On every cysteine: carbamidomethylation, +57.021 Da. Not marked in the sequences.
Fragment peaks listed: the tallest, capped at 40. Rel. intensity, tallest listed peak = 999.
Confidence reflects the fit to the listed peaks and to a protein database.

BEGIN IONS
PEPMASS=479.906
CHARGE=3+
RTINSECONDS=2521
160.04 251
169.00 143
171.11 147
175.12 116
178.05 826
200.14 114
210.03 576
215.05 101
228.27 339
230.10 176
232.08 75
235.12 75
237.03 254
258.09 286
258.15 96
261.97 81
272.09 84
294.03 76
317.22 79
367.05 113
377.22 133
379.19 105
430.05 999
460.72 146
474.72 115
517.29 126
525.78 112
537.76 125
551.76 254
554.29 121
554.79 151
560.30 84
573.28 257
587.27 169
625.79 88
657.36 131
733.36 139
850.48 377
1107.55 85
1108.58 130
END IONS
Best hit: VACPCPHVAEGLK (85%)
Formula: C61H100N18O18S2
Theoretical neutral mass: 1436.6904 Da
Matched intensity: 17%
Observed mass: 1436.696 Da
Residues whose order the peaks leave open: V1-A2, P4-C5, H7-V8, A9-E10, G11-K13
Assigned peaks:
| m/z | ion |
|---|---|
| 171.11 | b_2 |
| 317.22 | y_3 |
| 377.22 | y_7(2+) |
| 517.29 | y_5 |
| 554.29 | y_10(2+) |
| 554.79 | y_10(2+)+i |
| 625.79 | y_11-NH3(2+) |
| 850.48 | y_8 |
| 1107.55 | y_10 |

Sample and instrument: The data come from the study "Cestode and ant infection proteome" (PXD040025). Organism of origin: Temnothorax nylanderi. The study asks how the cestode Anomotaenia brevis changes its ant intermediate host Temnothorax nylanderi, which lives longer and changes behaviour and colour when infected. Haemolymph proteomes of infected ants and uninfected ants were compared to find parasite-secreted proteins and shifts in host proteins. Cleavage enzyme: trypsin. The peptide ions were fragmented by HCD; the mass spectrometer was Q Exactive HF.